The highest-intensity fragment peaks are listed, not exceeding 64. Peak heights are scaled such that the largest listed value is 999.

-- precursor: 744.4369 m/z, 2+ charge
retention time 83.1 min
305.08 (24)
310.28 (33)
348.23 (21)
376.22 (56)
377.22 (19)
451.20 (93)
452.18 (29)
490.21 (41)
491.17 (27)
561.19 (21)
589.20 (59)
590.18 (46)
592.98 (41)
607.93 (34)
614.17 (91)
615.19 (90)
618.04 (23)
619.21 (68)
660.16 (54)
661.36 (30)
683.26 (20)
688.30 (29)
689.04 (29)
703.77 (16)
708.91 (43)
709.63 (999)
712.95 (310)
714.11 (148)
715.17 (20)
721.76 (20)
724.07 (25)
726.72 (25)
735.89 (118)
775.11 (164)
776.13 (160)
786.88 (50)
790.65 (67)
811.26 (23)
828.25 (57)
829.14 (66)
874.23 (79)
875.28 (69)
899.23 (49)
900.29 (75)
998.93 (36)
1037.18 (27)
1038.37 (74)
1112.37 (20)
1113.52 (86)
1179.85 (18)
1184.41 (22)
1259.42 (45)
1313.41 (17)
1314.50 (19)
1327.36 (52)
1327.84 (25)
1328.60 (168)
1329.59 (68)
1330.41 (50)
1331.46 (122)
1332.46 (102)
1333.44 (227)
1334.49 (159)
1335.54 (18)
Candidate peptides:
1. [TMTpro]-ANVADVYK[TMTpro], very high
Precursor mass error: -3.2 ppm
Explained intensity: 18%
Bond coverage: 7 of 7
Protein match: Gp1.4 (1.4, B6V2Y4)
Protein positions: 56-63
Neutral mass: 1486.859 Da
Marked peaks:
451.20: y1 +K[TMTpro]
614.17: y2 +Y
828.25: y4 +DV
899.23: y5 +A
376.22: b1 +[TMTpro]-A
490.21: b2 +N
589.20: b3 +V
660.16: b4 +A
775.11: b5 +D
874.23: b6 +V
1037.18: b7 +Y
811.26: y4-NH3
561.19: a3
377.22: b1 13C
452.18: y1 13C

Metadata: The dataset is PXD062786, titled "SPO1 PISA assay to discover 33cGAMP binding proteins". The analysed material came from Bacillus phage SPO1. Recorded for this sample: material: phage-infected cell lysate; extract: soluble protein after heat treatment (PISA); multiplexed conditions: buffer control, 3′3′-cGAMP 200 µM, 3′3′-cGG 200 µM; heat gradient 48–58 °C. For digestion, trypsin was used. For these measurements the instrument was Orbitrap Eclipse and fragmentation was done by CID. Fragment m/z values are accurate only to about 0.5.